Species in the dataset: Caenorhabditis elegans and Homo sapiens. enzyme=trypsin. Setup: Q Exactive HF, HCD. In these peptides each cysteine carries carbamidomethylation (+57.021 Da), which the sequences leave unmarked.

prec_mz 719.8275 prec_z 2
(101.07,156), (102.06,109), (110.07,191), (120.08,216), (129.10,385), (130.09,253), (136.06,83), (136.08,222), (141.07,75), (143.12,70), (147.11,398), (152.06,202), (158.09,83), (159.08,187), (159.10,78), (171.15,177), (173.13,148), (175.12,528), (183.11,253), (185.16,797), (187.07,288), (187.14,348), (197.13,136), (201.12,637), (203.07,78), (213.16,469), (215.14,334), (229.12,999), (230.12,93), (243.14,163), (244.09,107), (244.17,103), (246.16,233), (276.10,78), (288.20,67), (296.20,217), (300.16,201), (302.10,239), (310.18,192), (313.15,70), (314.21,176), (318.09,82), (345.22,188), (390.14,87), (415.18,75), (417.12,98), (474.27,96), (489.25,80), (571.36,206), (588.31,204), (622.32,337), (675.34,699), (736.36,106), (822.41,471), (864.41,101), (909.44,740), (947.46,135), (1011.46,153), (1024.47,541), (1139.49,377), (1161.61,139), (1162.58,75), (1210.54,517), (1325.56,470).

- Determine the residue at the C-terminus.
  That is arginine (R).

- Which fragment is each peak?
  [(175.12, "y1+ +R"), (246.16, "y2+ +A"), (345.22, "y3+ +V"), (474.27, "y4+ +E"), (588.31, "y5+ +N"), (675.34, "y6+ +S"), (822.41, "y7+ +F"), (909.44, "y8+ +S"), (1024.47, "y9+ +D"), (1139.49, "y10+ +D"), (1210.54, "y11+ +A"), (1325.56, "y12+ +D"), (229.12, "b2+ +ID"), (300.16, "b3+ +A"), (415.18, "b4+ +D"), (158.09, "y1-NH3+"), (201.12, "a2+"), (159.08, "internal DA-CO"), (187.07, "internal DA"), (203.07, "internal DS"), (244.09, "internal NE"), (302.10, "internal DAD"), (318.09, "internal DDS"), (417.12, "internal DADD"), (102.06, "E immonium"), (120.08, "F immonium")]

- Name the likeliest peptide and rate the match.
  IDADDSFSNEVAR
Confidence: 99%
Not ruled out: none found

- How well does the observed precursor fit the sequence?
  Taking 719.8259 as the calculated m/z, the error equals +2.3 ppm.

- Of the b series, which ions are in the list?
  b2, b3 and b4.

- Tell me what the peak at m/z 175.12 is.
  The peak at m/z 175.12 is assigned to y1+, which represents the last residue (R), charge 1+.